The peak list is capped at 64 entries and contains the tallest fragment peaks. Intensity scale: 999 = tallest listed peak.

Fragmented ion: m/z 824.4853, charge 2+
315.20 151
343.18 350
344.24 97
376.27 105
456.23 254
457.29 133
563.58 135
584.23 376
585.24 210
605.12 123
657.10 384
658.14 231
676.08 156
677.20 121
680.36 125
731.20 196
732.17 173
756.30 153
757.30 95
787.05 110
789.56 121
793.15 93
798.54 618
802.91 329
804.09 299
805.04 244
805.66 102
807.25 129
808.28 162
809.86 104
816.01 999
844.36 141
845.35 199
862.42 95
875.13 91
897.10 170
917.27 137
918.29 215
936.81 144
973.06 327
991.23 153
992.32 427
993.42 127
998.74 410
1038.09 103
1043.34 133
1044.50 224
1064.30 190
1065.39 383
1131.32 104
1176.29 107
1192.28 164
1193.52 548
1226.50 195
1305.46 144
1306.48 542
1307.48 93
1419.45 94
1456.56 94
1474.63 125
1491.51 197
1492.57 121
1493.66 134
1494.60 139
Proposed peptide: [TMT6plex]-LIQFLQASITER (almost certain)
Mods: a TMT 6/10/11-plex tag on the N-terminus
Chemical formula: C72[13C]4H127N18[15N]O21
Bond coverage: 7 of 11
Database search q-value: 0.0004
Protein's organism: Mus musculus
Measured neutral mass: 1646.956 Da
Explained peaks:
315.20 151 a1
343.18 350 b1
344.24 97 ?
376.27 105 ?
456.23 254 b2
457.29 133 ?
563.58 135 ?
584.23 376 b3
585.24 210 ?
605.12 123 y5
657.10 384 ?
658.14 231 ?
676.08 156 y6
677.20 121 ?
680.36 125 ?
731.20 196 b4
732.17 173 ?
756.30 153 ?
757.30 95 ?
787.05 110 ?
789.56 121 ?
793.15 93 ?
798.54 618 ?
802.91 329 ?
804.09 299 ?
805.04 244 ?
805.66 102 ?
807.25 129 ?
808.28 162 ?
809.86 104 ?
816.01 999 ?
844.36 141 b5
845.35 199 ?
862.42 95 ?
875.13 91 ?
897.10 170 ?
917.27 137 y8
918.29 215 ?
936.81 144 ?
973.06 327 ?
991.23 153 ?
992.32 427 ?
993.42 127 ?
998.74 410 ?
1038.09 103 ?
1043.34 133 b7
1044.50 224 ?
1064.30 190 y9
1065.39 383 ?
1131.32 104 ?
1176.29 107 ?
1192.28 164 y10
1193.52 548 ?
1226.50 195 b9-NH3
1305.46 144 y11
1306.48 542 ?
1307.48 93 ?
1419.45 94 ?
1456.56 94 ?
1474.63 125 ?
1491.51 197 ?
1492.57 121 ?
1493.66 134 ?
1494.60 139 ?

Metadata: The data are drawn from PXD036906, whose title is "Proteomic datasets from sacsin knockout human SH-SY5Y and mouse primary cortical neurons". The sample was obtained from Mus musculus. Enzymatic digestion was performed using trypsin. Fragmentation technique: CID. Fragments were measured at unit resolution, so match them within 0.5 m/z.